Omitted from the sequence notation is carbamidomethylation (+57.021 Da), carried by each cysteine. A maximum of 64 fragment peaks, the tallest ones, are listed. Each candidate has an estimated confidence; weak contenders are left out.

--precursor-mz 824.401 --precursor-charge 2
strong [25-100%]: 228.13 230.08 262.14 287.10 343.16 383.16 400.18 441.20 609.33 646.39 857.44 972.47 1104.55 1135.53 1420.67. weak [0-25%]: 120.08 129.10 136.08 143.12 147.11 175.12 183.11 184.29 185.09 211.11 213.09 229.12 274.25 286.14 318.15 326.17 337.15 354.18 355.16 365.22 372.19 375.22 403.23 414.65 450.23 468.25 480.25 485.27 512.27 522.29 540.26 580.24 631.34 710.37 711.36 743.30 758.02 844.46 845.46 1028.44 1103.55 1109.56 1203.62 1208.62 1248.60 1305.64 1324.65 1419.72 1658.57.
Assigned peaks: 147.11 (y(1)+) | 262.14 (y(2)+) | 375.22 (y(3)+) | 522.29 (y(4)+) | 609.33 (y(5)+) | 710.37 (y(6)+) | 857.44 (y(7)+) | 972.47 (y(8)+) | 1135.53 (y(9)+) | 1305.64 (y(11)+) | 1420.67 (y(12)+) | 228.13 (b(2)+) | 343.16 (b(3)+) | 400.18 (b(4)+) | 129.10 (y(1)-H2O+) | 211.11 (b(2)-NH3+) | 383.16 (b(4)-NH3+) | 372.19 (a(4)+) | 229.12 (internal ID) | 230.08 (internal ND) | 286.14 (internal DGI) | 287.10 (internal NDG) | 120.08 (imm. F) | 136.08 (imm. Y)
First choice: INDGIYDFTSFIDK
Assignment confidence: 99%
Chemical formula: C76H110N16O25
Calculated monoisotopic mass: 1646.7828 Da
Explained intensity: 62%
Bond coverage: 12 of 13
Protein match: Cytochrome b5-related protein (Cyt-b5-r, P19967)
Residues: 45-58
Order not fixed by the main ion series: I1-N2

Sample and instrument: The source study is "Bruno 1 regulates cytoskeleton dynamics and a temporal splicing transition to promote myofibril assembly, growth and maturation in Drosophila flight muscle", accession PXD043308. Sample origin: Drosophila melanogaster. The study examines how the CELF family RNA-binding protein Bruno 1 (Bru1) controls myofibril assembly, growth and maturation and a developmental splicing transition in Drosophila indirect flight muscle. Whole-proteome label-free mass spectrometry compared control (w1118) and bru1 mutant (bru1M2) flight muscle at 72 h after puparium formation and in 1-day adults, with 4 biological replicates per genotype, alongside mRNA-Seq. Dissected flight muscle (30 flies per sample) processed with iST kit (trypsin); peptides separated on 25 cm C18 nanoLC column, 100 min gradient; Q Exactive HF, data-dependent top-10 acquisition, label-free. Conditions of this sample: material: flight muscle. The peptides result from digestion with trypsin. Measured on Q Exactive HF (HCD).